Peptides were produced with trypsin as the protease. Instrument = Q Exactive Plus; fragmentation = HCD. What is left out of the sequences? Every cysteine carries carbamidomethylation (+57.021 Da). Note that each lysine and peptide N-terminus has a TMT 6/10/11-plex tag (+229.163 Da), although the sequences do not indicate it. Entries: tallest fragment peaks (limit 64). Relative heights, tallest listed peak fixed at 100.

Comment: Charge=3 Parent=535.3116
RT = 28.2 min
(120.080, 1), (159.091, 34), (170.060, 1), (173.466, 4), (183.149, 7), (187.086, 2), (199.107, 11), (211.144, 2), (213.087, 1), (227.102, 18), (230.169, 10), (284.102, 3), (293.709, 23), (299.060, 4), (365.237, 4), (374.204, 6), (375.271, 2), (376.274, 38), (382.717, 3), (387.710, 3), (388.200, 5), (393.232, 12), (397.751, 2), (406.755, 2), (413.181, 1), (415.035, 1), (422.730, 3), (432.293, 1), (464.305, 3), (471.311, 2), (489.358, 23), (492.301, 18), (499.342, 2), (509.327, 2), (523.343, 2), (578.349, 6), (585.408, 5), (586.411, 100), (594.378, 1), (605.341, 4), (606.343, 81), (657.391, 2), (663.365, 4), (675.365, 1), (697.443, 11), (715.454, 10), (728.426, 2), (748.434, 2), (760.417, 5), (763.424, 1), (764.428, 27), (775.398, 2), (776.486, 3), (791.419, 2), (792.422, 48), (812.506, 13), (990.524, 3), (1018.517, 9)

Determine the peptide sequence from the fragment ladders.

Precursor neutral mass is 1602.913 Da (m/z 535.3116, charge state 3+).

y ions in order from the C-terminus, measured from water plus a proton (19.018):
y1 376.274: +357.256 = K(+229.16)
y2 489.358: +113.084 = L/I
y3 586.411: +97.053 = P
y4 715.454: +129.043 = E
y5 812.506: +97.052 = P
The whole peptide (MH+) lies 791.41 above the last y ion, matching a gap that this step does not resolve

b ladder from the N-terminus, baseline proton = 1.007:
b1 393.232: +392.225 = Y with the terminal +229.16
b2 492.301: +99.069 = V
b3 606.343: +114.042 = N
b4 792.422: +186.079 = W
b6 1018.517: +226.095 = a gap that could be E + P
Subtracting water and the last b ion from MH+: 567.39 = a gap that this step does not resolve

Match = YVNWPEPLK, mass (calc.) = 1602.918 Da. The masses do not tell L from I, so that choice is not read from the ladders.

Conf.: 99%
Explained peaks: 159.09 imm W, 183.15 internal PL-CO, 199.11 internal PE-CO, 211.14 internal PL, 227.10 internal PE, 230.17 tag ion, 293.71 y3^2, 365.24 a1, 376.27 y1, 393.23 b1, 397.75 y5-H2O^2, 406.76 y5^2, 413.18 internal WPE, 464.31 a2, 489.36 y2, 492.30 b2, 578.35 a3, 586.41 y3, 606.34 b3, 697.44 y4-H2O, 715.45 y4, 764.43 a4, 775.40 b4-NH3, 792.42 b4, 812.51 y5, 990.52 a6, 1018.52 b6